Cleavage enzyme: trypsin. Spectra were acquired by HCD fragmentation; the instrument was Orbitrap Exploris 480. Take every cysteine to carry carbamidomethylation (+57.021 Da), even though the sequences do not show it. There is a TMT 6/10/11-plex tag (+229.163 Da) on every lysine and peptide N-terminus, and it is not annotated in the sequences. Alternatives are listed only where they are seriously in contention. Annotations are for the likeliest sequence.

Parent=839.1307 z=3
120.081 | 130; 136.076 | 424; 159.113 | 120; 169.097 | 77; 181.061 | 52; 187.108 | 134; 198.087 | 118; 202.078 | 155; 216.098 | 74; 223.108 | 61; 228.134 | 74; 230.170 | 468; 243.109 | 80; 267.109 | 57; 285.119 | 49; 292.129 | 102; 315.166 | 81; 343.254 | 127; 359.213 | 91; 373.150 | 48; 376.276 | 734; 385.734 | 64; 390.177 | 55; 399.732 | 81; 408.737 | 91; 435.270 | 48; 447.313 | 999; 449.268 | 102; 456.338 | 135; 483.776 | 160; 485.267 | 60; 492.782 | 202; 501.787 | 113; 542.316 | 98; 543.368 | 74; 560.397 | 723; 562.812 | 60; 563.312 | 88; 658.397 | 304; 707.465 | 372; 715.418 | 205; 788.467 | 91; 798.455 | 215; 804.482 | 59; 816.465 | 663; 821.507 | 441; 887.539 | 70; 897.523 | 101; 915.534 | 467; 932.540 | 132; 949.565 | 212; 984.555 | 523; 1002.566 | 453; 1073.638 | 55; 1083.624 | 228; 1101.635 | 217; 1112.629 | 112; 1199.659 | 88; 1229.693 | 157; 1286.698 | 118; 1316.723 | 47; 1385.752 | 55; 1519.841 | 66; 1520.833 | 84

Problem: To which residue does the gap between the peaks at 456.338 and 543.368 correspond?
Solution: Taking the difference yields 87.030, in agreement with serine (S), residue mass 87.032.

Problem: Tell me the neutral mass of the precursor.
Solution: 2514.370 Da, i.e. (m/z − 1.00728) × 3.

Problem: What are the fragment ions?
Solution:
y(1) +K	376.276
y(2) +A	447.313
y(3) +L	560.397
y(4) +F	707.465
y(5) +N	821.507
y(6) +Q	949.565
y(7) +Y	1112.629
y(8) +S	1199.659
y(9) +S	1286.698
b(1) +I	343.254
b(2) +L	456.338
b(3) +S	543.368
b(4) +D	658.397
b(5) +G	715.418
b(6) +T	816.465
b(7) +V	915.534
b(8) +S	1002.566
b(9) +V	1101.635
b(10) +Q	1229.693
b(11) +S	1316.723
y(5)-NH3	804.482
y(6)-NH3	932.540
b(6)-H2O	798.455
b(7)-H2O	897.523
b(8)-H2O	984.555
b(9)-H2O	1083.624
b(12)-H2O	1385.752
a(6)	788.467
a(7)	887.539
a(9)	1073.638
int VS-CO	159.113
int VS-H2O	169.097
int VS	187.108
int QS-H2O	198.087
int QS	216.098
int VQ	228.134
int QN	243.109
int YQ	292.129
int SVQ	315.166
int QNF	390.177
imm. F	120.081
imm. Y	136.076
whole tag	230.170

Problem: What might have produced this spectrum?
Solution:
1. ILSDGTVSVQSSYQNFLAK (prob. 0.99)

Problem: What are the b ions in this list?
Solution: b1, b2, b3, b4, b5, b6, b7, b8, b9, b10 and b11.